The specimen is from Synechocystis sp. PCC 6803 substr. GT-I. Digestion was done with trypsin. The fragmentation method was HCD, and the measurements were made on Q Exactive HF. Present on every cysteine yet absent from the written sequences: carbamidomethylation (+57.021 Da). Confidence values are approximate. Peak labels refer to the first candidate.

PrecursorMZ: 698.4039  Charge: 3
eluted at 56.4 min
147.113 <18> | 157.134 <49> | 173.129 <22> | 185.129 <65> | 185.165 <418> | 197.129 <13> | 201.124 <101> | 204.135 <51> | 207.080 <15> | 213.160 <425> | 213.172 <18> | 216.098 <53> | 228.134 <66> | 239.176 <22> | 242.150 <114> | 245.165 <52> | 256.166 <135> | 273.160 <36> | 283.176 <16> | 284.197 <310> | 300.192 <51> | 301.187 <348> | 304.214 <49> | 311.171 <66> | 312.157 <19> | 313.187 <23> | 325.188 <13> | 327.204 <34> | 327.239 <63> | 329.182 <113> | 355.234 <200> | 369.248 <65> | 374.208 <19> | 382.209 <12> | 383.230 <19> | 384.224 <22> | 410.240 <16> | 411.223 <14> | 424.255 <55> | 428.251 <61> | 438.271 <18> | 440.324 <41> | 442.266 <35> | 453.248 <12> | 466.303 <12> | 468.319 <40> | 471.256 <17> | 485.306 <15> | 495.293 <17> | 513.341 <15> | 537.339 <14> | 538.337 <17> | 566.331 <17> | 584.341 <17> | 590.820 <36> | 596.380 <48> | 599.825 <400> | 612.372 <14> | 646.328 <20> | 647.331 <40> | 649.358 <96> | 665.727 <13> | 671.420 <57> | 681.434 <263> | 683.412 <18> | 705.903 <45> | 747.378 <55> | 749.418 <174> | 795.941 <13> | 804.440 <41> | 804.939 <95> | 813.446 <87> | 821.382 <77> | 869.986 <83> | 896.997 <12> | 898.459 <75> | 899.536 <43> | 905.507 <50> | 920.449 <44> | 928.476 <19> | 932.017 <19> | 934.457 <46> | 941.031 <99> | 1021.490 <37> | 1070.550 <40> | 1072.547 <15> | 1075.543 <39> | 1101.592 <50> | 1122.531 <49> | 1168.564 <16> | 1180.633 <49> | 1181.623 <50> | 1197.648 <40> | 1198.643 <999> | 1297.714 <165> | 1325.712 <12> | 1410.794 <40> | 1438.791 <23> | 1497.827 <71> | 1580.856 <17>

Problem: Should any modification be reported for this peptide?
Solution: Modifications to report: none.

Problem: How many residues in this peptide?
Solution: 20 amino acid residues.

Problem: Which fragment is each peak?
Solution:
147.113	y1
157.134	internal-LA-CO
173.129	internal-SL-CO
185.129	internal-LA
185.165	a2
197.129	internal-VP
201.124	internal-SL
204.135	y2
213.160	b2
216.098	internal-QS
242.150	internal-LQ
256.166	internal-LAA
283.176	y3-H2O
284.197	b3
300.192	internal-SLV
301.187	y3
311.171	internal-LQS-H2O
313.187	internal-ALQ
327.239	a4
329.182	internal-LQS
355.234	b4
369.248	internal-LAAL
384.224	y4-H2O
428.251	internal-QSLV
440.324	a5
442.266	internal-LQSL
468.319	b5
590.820	y11-H2O 2+
596.380	b6
599.825	y11 2+
649.358	y12 2+
671.420	y6
683.412	b7
705.903	y13 2+
749.418	y14 2+
804.440	y15-H2O 2+
804.939	y15-NH3 2+
813.446	y15 2+
869.986	y16 2+
899.536	y8
905.507	y17 2+
932.017	y18-H2O 2+
941.031	y18 2+
1101.592	y10
1180.633	y11-H2O
1181.623	y11-NH3
1198.643	y11
1297.714	y12
1410.794	y13
1497.827	y14

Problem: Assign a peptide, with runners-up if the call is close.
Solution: VLAALQSLVPSDLDRLTPGK
Reliability: firm
Runners-up: none

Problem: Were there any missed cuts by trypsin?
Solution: Cleavage was missed after R15, for a total of 1.

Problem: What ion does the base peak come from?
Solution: Peak at m/z 1198.643, assigned y11: the last 11 residues (PSDLDRLTPGK), charge 1+.